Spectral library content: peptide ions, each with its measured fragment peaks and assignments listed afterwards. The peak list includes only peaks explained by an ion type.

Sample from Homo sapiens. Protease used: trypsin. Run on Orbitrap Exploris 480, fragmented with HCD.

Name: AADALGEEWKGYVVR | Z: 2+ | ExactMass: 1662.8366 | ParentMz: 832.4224
picco 115.086 int. 72 "a2"
picco 143.081 int. 150 "b2"
picco 157.133 int. 32 "AL-CO internal"
picco 159.091 int. 39 "immonium W"
picco 175.118 int. 167 "y1"
picco 185.127 int. 35 "AL internal"
picco 187.070 int. 77 "AD internal"
picco 258.107 int. 604 "b3"
picco 274.186 int. 44 "y2"
picco 300.153 int. 58 "DAL internal"
picco 301.149 int. 156 "a4"
picco 316.112 int. 37 "GEE internal"
picco 329.144 int. 427 "b4"
picco 371.191 int. 83 "ADAL internal"
picco 373.254 int. 60 "y3"
picco 414.233 int. 98 "a5"
picco 442.226 int. 65 "b5"
picco 509.776 int. 33 "y8-H2O^2"
picco 536.316 int. 45 "y4"
picco 593.337 int. 346 "y5"
picco 611.811 int. 177 "y10^2"
picco 668.355 int. 140 "y11^2"
picco 703.871 int. 169 "y12^2"
picco 721.432 int. 228 "y6"
picco 757.332 int. 33 "b8"
picco 761.385 int. 102 "y13^2"
picco 796.900 int. 37 "y14^2"
picco 823.415 int. 49 "prec-H2O^2"
picco 907.509 int. 306 "y7"
picco 1036.551 int. 279 "y8"
picco 1165.594 int. 179 "y9"
picco 1204.604 int. 49 "y10-H2O"
picco 1205.591 int. 61 "y10-NH3"
picco 1222.615 int. 1000 "y10"
picco 1335.700 int. 240 "y11"
picco 1406.739 int. 50 "y12"
picco 1521.765 int. 44 "y13"
Confidence in the match: 0.99

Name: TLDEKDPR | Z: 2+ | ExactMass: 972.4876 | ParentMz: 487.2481
picco 158.091 int. 18 "y1-NH3"
picco 175.118 int. 153 "y1"
picco 187.143 int. 365 "a2"
picco 215.138 int. 68 "b2"
picco 244.128 int. 22 "KD internal"
picco 245.076 int. 21 "DE internal"
picco 254.160 int. 25 "y2-H2O"
picco 255.142 int. 46 "y2-NH3"
picco 272.170 int. 1000 "y2"
picco 330.165 int. 51 "b3"
picco 355.160 int. 33 "DEK-H2O internal"
picco 373.170 int. 60 "DEK internal"
picco 459.204 int. 17 "b4"
picco 644.332 int. 31 "y5"
picco 684.317 int. 41 "b6-H2O"
picco 702.327 int. 132 "b6"
picco 759.359 int. 103 "y6"
Confidence in the match: 0.98